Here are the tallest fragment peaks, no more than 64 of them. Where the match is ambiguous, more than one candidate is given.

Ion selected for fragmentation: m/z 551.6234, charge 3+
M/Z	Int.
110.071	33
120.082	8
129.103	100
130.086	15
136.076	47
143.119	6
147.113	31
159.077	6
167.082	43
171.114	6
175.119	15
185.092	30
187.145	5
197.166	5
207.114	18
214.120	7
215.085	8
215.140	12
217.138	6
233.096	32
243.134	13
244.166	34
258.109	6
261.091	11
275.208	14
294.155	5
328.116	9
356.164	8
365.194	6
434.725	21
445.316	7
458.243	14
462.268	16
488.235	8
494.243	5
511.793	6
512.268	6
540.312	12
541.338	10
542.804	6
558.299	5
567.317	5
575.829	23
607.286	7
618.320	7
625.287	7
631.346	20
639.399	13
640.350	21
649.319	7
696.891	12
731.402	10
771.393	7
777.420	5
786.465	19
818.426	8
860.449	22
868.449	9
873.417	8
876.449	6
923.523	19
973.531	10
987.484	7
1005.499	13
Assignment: EMIEAGVHFGHGIKK
Confidence in the match: 0.50
Close rivals: EMLEAGVHFGHGIKK 0.50
I/L variants: identical fragment masses.
Precursor neutral mass: 1651.848 Da
Labelled peaks (first sequence):
y1-H2O	129.103
imm(H)	110.071
a2	233.096
y1	147.113
y11++	575.829
y12++	640.350
y12-H2O++	631.346
y7	786.465
y8	923.523
y8++	462.268
y1-NH3	130.086
y2	275.208
y6	639.399
y10++	540.312
y13++	696.891
b2	261.091
b3-H2O	356.164
imm(F)	120.082
y4	445.316
int AGVH	365.194
y9++	511.793
int EAG	258.109
y11-NH3++	567.317
int GVH	294.155

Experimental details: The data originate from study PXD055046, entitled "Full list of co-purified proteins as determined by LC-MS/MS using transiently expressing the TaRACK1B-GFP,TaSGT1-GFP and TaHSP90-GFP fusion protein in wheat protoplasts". The sample was taken from Triticum aestivum. The sample: material: protoplasts; genotype: transient expression of TaSGT1-GFP; treatment: bait TaSGT1-GFP; time: 16 h after transfection; extract: immunoprecipitation eluate. Protein cleavage by trypsin. Method used for fragmentation: HCD.